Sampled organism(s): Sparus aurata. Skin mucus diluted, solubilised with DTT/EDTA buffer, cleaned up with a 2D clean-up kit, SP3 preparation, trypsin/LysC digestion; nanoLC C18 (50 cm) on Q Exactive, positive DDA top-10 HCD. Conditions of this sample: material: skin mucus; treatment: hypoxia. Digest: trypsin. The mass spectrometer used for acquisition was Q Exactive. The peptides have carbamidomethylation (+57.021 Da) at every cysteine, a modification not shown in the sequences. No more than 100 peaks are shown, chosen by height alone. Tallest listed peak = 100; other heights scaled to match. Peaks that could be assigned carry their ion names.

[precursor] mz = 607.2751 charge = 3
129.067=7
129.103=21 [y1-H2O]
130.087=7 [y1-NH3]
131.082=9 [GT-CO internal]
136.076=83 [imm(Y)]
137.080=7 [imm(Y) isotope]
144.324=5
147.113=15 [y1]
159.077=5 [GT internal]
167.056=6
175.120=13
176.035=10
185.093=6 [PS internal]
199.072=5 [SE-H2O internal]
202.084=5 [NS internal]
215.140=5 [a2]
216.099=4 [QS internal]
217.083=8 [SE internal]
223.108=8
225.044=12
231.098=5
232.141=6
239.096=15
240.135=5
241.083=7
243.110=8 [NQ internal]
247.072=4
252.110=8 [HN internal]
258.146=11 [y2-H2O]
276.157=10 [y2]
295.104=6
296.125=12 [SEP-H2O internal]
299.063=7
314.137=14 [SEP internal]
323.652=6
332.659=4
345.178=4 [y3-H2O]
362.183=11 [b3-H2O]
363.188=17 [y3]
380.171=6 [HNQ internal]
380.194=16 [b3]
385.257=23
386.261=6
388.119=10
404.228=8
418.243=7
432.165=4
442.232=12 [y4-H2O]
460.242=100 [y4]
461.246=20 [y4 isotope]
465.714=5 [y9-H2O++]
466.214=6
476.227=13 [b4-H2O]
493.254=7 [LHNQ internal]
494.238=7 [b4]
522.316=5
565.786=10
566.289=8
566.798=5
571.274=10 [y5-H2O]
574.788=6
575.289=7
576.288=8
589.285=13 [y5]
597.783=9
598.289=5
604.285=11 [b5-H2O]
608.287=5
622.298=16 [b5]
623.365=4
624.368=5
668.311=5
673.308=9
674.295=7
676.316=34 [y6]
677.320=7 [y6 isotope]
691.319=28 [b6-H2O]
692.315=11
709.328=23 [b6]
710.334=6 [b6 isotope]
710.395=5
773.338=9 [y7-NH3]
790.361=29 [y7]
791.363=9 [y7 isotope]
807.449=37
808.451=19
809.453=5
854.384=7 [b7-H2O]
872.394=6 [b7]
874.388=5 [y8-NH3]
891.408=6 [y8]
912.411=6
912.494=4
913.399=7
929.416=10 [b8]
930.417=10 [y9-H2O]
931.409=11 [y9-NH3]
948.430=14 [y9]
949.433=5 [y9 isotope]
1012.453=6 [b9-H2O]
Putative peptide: ELHNQSYGTNSEPSEK (very strong)
PTMs: none
Elemental formula: C75H114N22O31
Calculated mass: 1818.8020 Da
Mass error: +0.8 ppm
Backbone bonds with an ion: 13 of 15
Protein: Potassium channel tetramerization domain containing 5 (KCTD5, A0A671W5T2)
Location: 233-248
Species: Sparus aurata
Neutral mass: 1818.803 Da
Likely also present: EEM[Oxidation]PSTHPIR (2+), giving y1 = 175.120; y3 = 385.257; y4 = 522.316; y5 = 623.365; y6 = 710.395; y7 = 807.449